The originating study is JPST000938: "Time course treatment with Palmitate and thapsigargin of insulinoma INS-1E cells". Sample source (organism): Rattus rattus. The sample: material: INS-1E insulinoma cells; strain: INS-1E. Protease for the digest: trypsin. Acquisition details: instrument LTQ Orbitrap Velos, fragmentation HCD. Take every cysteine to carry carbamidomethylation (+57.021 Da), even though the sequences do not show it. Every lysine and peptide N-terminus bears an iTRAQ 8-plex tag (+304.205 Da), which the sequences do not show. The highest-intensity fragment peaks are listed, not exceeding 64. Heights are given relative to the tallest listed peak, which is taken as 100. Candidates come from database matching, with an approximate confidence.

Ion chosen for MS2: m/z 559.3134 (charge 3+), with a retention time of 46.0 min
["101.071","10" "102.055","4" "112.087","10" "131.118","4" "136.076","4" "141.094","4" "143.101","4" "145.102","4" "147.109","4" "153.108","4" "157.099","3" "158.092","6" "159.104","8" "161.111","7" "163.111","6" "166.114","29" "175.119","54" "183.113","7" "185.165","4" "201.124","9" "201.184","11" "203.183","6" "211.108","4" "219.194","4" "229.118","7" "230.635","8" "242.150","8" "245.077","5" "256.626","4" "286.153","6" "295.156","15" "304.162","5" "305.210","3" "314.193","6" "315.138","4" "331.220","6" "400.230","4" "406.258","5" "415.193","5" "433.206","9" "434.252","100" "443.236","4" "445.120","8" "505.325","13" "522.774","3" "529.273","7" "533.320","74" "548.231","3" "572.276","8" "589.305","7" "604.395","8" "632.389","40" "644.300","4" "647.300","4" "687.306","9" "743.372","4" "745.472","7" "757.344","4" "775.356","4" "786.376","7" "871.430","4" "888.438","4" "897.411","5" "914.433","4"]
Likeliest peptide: EVVLQVDEERR
Estimated confidence: very strong
Modified residues: only the fixed ones | Bond coverage: 8 of 10 | Protein: Myosin heavy chain 14 (Myh14, A0A8I6A9A3) | Residues: 1915-1925
Peak annotations:
["101.071","10"(immonium Q) "102.055","4"(immonium E) "112.087","10"(immonium R-NH3) "131.118","4"(?) "136.076","4"(?) "141.094","4"(?) "143.101","4"(?) "145.102","4"(?) "147.109","4"(?) "153.108","4"(?) "157.099","3"(?) "158.092","6"(y1-NH3) "159.104","8"(?) "161.111","7"(?) "163.111","6"(?) "166.114","29"(y2++) "175.119","54"(y1) "183.113","7"(?) "185.165","4"(?) "201.124","9"(?) "201.184","11"(?) "203.183","6"(?) "211.108","4"(?) "219.194","4"(?) "229.118","7"(?) "230.635","8"(y3++) "242.150","8"(int. LQ) "245.077","5"(int. DE) "256.626","4"(?) "286.153","6"(y4-H2O++) "295.156","15"(y4++) "304.162","5"(?) "305.210","3"(tag ion) "314.193","6"(y2-NH3) "315.138","4"(?) "331.220","6"(y2) "400.230","4"(?) "406.258","5"(a1) "415.193","5"(int. EER) "433.206","9"(?) "434.252","100"(b1) "443.236","4"(y3-NH3) "445.120","8"(?) "505.325","13"(a2) "522.774","3"(y8++) "529.273","7"(?) "533.320","74"(b2) "548.231","3"(?) "572.276","8"(y4-NH3) "589.305","7"(y4) "604.395","8"(a3) "632.389","40"(b3) "644.300","4"(?) "647.300","4"(?) "687.306","9"(y5-NH3) "743.372","4"(?) "745.472","7"(b4) "757.344","4"(?) "775.356","4"(?) "786.376","7"(y6-NH3) "871.430","4"(?) "888.438","4"(?) "897.411","5"(?) "914.433","4"(y7-NH3)]